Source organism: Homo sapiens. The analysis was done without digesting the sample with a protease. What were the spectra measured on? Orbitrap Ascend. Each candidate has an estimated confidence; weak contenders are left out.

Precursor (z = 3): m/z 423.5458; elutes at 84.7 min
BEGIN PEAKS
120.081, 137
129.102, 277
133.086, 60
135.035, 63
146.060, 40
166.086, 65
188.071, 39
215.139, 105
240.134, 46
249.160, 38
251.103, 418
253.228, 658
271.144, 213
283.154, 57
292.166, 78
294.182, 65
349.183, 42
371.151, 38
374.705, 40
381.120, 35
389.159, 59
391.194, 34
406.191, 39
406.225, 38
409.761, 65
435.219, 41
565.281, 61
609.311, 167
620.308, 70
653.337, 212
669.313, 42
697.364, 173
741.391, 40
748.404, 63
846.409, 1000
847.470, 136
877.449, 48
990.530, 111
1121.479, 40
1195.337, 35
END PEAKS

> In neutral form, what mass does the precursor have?
Applying (m/z − 1.00728) × 3 yields 1267.616 Da.

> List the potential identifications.
- DYLEKYYKF | near certain

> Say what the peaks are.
{"F immonium": 120.081, "y(1)+": 166.086, "a(2)+": 251.103, "y(2)+": 294.182, "y(5)++": 374.705, "y(4)+": 620.308, "y(5)+": 748.404, "y(6)+": 877.449, "y(7)+": 990.530}

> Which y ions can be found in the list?
y1, y2, y4, y5, y6 and y7.

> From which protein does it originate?
Nicotinamide N-methyltransferase (NNMT, P40261), residues 19 to 27.

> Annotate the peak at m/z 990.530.
The peak at m/z 990.530 is assigned to y(7)+, which represents the last 7 residues (LEKYYKF), charge 1+.